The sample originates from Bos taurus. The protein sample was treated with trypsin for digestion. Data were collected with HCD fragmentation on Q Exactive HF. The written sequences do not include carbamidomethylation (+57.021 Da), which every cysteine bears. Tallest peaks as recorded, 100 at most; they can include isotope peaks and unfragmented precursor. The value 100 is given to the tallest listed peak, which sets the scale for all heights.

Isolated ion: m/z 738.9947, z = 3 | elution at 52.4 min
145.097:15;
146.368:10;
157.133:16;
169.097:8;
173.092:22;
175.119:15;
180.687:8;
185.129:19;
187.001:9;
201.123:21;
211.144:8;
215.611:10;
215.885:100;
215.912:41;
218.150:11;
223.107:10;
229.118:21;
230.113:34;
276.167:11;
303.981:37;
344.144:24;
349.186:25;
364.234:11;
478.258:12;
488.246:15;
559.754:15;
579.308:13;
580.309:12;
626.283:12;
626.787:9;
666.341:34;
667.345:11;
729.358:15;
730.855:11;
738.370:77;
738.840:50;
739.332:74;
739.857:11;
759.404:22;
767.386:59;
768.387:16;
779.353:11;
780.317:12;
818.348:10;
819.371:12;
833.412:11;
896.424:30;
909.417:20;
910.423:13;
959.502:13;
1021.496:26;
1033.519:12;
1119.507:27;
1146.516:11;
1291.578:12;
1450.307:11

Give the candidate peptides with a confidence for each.
TAGFPESESYSYETSTTTTR
Estimated probability: 0.99

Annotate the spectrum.
175.119 y1 +R; 276.167 y2 +T; 478.258 y4 +TT; 579.308 y5 +T; 666.341 y6 +S; 767.386 y7 +T; 896.424 y8 +E; 1146.516 y10 +SY; 173.092 b2 +TA; 230.113 b3 +G; 1291.578 y11-H2O; 145.097 a2; 667.345 y6 13C; 768.387 y7 13C

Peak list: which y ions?
y1, y2, y4, y5, y6, y7, y8 and y10.

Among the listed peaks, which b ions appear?
b2 and b3.

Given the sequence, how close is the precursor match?
Error in ppm: +1.0 (calculated m/z 738.9940).

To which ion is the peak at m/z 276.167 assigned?
Ion y2 is the peak at m/z 276.167: the last 2 residues (TR), charge 1+.